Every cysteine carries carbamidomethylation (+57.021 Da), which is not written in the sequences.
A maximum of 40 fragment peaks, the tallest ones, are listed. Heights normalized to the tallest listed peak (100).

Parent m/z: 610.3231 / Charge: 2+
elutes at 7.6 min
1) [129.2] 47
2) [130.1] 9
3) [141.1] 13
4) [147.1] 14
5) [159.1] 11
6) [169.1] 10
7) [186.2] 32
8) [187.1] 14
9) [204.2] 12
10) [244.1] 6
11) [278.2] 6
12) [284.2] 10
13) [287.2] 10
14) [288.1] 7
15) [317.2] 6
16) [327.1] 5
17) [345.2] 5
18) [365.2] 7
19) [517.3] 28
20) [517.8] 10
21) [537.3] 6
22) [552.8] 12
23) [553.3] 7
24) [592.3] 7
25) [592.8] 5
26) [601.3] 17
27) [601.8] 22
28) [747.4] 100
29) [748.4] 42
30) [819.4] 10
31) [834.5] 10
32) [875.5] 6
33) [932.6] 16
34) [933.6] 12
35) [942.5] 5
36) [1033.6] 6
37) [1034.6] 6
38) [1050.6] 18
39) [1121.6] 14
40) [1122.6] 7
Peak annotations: 129.2: y1-H2O, 147.1: y1, 159.1: a2, 169.1: b2-H2O, 187.1: b2, 278.2: y2, 288.1: b3, 317.2: a4, 327.1: b4-H2O, 345.2: b4, 365.2: y3, 517.3: y10++, 537.3: y5, 552.8: y11++, 553.3: b6-NH3, 601.3: p-H2O++, 747.4: y7, 748.4: y7 13C, 875.5: y8, 932.6: y9, 933.6: y9 13C, 942.5: b10, 1033.6: y10
First choice: DATGKPLTASMK (confidence 99%)
Modifications: none; Mass error: +3.1 ppm; Intensity explained: 66%

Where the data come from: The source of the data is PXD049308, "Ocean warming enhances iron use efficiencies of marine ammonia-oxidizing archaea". Taxonomy: Nitrosopumilus maritimus SCM1. Proteins were cut into peptides with trypsin. Instrument of acquisition: Orbitrap Fusion. Fragment masses are of low resolution, good to about 0.5 m/z.